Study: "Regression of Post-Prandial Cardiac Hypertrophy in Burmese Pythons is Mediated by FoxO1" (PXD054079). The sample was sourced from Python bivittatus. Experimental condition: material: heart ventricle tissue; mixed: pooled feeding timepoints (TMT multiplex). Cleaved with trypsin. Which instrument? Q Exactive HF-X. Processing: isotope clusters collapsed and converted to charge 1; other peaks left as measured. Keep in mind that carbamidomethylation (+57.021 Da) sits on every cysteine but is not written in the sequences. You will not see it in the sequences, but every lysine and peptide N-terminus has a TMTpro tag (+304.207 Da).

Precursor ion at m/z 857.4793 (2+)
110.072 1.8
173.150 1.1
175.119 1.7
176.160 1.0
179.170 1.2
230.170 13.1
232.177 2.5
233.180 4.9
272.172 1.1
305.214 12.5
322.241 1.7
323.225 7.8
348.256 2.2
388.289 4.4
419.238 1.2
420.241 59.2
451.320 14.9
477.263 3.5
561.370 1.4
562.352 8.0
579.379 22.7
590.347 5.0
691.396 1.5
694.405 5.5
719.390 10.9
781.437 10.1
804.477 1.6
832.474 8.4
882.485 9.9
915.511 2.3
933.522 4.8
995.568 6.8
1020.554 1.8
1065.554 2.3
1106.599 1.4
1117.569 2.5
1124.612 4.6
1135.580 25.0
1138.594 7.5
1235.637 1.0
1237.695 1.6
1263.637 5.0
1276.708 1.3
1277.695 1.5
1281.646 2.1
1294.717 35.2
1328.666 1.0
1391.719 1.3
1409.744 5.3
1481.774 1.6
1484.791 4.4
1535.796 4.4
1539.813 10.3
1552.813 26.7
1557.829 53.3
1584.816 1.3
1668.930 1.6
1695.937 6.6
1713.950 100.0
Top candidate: N(+0.98)GIELTSDQK
Estimated confidence: 99%
Elemental formula: C61[13C]14H126N14[15N]4O26 | Monoisotopic mass: 1712.9442 Da | Share of listed intensity explained: 68% | Bond coverage: 9 of 9 | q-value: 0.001 | Organism: Python bivittatus | Observed mass: 1712.944 Da
Labelled peaks:
305.21 → cleaved tag
420.24 → b1
451.32 → y1
477.26 → b2
561.37 → y2-H2O
562.35 → a3
579.38 → y2
590.35 → b3
691.40 → a4
694.41 → y3
719.39 → b4
781.44 → y4
804.48 → a5
832.47 → b5
882.49 → y5
915.51 → b6-H2O
933.52 → b6
995.57 → y6
1020.55 → b7
1106.60 → y7-H2O
1117.57 → b8-H2O
1124.61 → y7
1135.58 → b8
1235.64 → a9
1237.70 → y8
1263.64 → b9
1276.71 → y9-H2O
1277.70 → y9-NH3
1294.72 → y9
1713.95 → precursor